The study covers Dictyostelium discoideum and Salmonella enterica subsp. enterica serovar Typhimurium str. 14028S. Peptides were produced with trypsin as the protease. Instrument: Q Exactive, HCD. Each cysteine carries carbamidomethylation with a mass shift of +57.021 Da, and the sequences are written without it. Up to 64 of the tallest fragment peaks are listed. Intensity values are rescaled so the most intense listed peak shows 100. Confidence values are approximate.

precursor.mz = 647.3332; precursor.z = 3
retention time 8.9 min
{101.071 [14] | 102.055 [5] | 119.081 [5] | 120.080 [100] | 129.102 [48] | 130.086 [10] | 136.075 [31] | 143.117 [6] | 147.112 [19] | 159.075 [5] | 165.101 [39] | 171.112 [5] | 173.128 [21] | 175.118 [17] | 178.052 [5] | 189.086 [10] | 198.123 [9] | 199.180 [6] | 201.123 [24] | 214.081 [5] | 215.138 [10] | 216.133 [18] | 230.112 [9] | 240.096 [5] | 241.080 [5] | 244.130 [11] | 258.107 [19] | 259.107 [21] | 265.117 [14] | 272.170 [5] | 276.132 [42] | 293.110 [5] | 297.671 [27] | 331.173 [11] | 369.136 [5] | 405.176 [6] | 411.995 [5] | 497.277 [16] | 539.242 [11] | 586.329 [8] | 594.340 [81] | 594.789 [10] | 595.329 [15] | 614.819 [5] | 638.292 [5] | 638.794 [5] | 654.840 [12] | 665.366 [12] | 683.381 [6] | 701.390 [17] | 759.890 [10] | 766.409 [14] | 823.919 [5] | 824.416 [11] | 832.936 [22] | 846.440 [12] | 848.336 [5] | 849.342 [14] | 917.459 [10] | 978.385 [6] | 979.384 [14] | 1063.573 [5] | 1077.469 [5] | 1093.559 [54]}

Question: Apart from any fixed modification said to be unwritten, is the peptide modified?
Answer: No, none.

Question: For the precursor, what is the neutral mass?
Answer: M = (m/z − 1.00728) × 3 = 1938.978 Da.

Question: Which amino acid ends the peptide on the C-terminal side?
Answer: R (arginine).

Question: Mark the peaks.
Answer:
120.08: immonium F
594.34: y5
1093.56: y10
276.13: b2
297.67: y5^2+
832.94: y15^2+
259.11: b2-NH3
258.11: int QE
216.13: int SK
175.12: y1
497.28: y4
101.07: immonium Q
766.41: y7
654.84: y12^2+
665.37: y6
824.42: y15-NH3^2+
759.89: y14-NH3^2+
230.11: int QE-CO
198.12: int SK-H2O
405.18: b3
240.10: int QE-H2O
823.92: y15-H2O^2+
272.17: y2
102.06: immonium E

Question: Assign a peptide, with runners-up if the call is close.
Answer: FQEQVSKPTETAPPQPR (prob. 0.99)

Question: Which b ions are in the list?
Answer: b2 and b3.

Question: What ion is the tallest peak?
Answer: m/z 120.080 is assigned as immonium F, that is, the immonium ion of phenylalanine.

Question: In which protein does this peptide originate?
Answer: Drebrin-like protein (abpE-1, Q557J6, Dictyostelium discoideum), residues 253 to 269.

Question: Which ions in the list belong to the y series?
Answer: y1, y2, y4, y5, y6, y7, y10, y12 and y15.